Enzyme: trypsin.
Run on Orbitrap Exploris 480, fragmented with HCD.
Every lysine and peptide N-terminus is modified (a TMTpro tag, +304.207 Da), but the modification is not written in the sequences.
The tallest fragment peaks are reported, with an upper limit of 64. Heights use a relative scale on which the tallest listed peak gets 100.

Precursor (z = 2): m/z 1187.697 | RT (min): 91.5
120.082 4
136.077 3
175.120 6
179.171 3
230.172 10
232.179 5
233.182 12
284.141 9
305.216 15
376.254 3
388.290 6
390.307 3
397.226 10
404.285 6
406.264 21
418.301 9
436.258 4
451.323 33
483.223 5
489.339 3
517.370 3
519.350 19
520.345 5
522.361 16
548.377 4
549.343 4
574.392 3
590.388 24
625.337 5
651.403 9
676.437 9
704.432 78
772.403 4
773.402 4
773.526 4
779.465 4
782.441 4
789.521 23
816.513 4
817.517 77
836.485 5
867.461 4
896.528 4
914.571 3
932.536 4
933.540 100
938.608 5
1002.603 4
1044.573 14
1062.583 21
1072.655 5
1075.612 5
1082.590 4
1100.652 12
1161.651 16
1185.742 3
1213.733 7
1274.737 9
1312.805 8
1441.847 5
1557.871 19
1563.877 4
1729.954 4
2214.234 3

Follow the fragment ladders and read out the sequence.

The neutral mass is 2373.379 Da for the 2+ precursor at m/z 1187.697.

In the y series, reading runs from the C-terminus and begins at water plus a proton (19.018):
y1 451.323: +432.305 = K(+304.21)
y2 522.361: +71.038 = A
y3 651.403: +129.042 = E
y4 779.465: +128.062 = Q
y5 836.485: +57.020 = G
y6 933.540: +97.055 = P
y7 1062.583: +129.043 = E
y8 1161.651: +99.068 = V
y9 1274.737: +113.086 = L/I
y11 1557.871: +283.134 = a gap that could be P + W
Gap between the last y ion and the whole peptide (MH+): 816.52 = a gap, left open

The b ions, taken from the N-terminus, build up from a proton (1.007):
b1 406.264: +405.257 = T with the terminal +304.21
b2 519.350: +113.086 = L/I
b3 590.388: +71.038 = A
b4 704.432: +114.044 = N
b5 817.517: +113.085 = L/I
b6 914.571: +97.054 = P
b7 1100.652: +186.081 = W
b8 1213.733: +113.081 = L/I
b9 1312.805: +99.072 = V
b10 1441.847: +129.042 = E

The matched peptide reads TLANLPWIVEPGQEAK and has a calculated mass of 2373.355 Da. The ladders do not distinguish L from I.

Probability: 99%
Matched peaks: y6 at 933.540, b4 at 704.432, b5 at 817.517, y1 at 451.323, b3 at 590.388, a5 at 789.521, b1 at 406.264, y7 at 1062.583, b2 at 519.350, y11 at 1557.871, y2 at 522.361, y8 at 1161.651, whole tag at 305.216, y7-18 at 1044.573, b7 at 1100.652, internal-LPW at 397.226, y9 at 1274.737, a4 at 676.437, internal-PW at 284.141, y3 at 651.403, b9 at 1312.805, b8 at 1213.733, b10 at 1441.847, internal-PWIVE at 625.337, y5 at 836.485, internal-PGQEA at 483.223, a7 at 1072.655, y4 at 779.465, a8 at 1185.742, b6 at 914.571